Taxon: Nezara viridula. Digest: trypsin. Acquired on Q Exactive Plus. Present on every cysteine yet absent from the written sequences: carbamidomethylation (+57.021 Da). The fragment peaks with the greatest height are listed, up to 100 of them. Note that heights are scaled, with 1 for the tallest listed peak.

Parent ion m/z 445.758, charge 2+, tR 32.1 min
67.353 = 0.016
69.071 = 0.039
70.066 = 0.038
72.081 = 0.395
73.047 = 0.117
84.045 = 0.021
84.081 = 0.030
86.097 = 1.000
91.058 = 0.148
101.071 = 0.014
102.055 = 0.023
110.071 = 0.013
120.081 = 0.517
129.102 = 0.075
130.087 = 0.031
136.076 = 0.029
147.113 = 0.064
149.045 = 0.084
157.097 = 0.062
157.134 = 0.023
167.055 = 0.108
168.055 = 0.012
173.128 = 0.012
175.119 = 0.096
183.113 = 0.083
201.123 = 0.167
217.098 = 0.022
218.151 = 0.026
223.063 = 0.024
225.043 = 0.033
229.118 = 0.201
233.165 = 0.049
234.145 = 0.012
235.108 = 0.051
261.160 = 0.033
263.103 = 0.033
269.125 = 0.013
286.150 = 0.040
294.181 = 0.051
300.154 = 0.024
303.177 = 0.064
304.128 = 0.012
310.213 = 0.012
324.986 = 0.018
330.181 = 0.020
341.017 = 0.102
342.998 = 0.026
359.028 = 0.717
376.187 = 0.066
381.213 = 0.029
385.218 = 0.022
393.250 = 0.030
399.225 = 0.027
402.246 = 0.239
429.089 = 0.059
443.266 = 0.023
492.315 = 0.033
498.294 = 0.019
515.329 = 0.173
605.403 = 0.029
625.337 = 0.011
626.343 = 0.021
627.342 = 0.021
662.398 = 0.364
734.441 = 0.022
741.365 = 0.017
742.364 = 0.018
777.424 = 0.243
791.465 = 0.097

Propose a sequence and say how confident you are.
IDFLVQR
Confidence: high

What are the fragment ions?
175.119  y1
303.177  y2
402.246  y3
515.329  y4
662.398  y5
777.424  y6
229.118  b2
376.187  b3
286.150  y2-NH3
385.218  y3-NH3
201.123  a2
233.165  FL-CO internal
235.108  DF-CO internal
261.160  FL internal
263.103  DF internal
72.081  imm(V)
84.045  imm(Q-NH3)
86.097  imm(L/I)
101.071  imm(Q)
120.081  imm(F)

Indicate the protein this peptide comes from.
Rho GDP-dissociation inhibitor 3 (NEZAVI_LOCUS2117, A0A9P0H155), residues 115 to 121.

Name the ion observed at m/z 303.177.
m/z 303.177 is identified as y2, representing the last 2 residues (QR), charge 1+.

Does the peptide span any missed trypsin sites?
None were missed.

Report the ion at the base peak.
What appears at m/z 86.097 is imm(L/I), namely the immonium ion of leucine or isoleucine.